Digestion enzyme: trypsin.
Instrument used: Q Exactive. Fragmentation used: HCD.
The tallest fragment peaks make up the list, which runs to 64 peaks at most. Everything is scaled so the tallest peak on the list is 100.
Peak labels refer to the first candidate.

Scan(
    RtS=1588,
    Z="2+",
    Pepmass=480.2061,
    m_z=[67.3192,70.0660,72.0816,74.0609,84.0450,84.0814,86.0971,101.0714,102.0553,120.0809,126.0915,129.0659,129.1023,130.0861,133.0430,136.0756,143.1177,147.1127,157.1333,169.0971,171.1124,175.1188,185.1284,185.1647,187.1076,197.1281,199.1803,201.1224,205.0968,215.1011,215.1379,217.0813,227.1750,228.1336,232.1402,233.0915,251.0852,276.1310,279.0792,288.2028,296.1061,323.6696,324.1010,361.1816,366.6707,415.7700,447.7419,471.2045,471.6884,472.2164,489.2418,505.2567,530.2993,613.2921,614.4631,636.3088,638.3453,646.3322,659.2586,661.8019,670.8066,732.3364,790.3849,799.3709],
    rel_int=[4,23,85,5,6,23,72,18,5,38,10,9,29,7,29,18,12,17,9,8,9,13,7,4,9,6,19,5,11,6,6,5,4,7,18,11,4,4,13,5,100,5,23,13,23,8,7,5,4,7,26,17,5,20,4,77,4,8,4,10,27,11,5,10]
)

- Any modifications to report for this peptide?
  Yes. Modification(s): carbamidomethylation on C1.

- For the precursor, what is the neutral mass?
  The value is 958.398 Da, the product of (m/z − 1.00728) and 2.

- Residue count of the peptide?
  Number of residues: 7.

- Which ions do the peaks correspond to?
  a2 296.1061, y5 636.3088, immonium F 120.0809, a1 133.0430, y4 489.2418, b2 324.1010, y2 232.1402, immonium Q 101.0714, immonium Y 136.0756, y3 361.1816, y1 175.1188, y6 799.3709, y4-NH3 472.2164, immonium E-H2O 84.0450, immonium E 102.0553, precursor-H2O²⁺ 471.2045, precursor-NH3²⁺ 471.6884

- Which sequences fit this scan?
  {"C[Carbamidomethyl]YFQEGR": "99%"}

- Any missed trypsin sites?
  None.

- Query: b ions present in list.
  b2.

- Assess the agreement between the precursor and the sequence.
  The m/z calculates to 480.2056, so the error is +1.0 ppm.

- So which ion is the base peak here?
  The peak at m/z 296.1061 comes from a2, that is, the first 2 residues (CY), charge 1+, minus CO.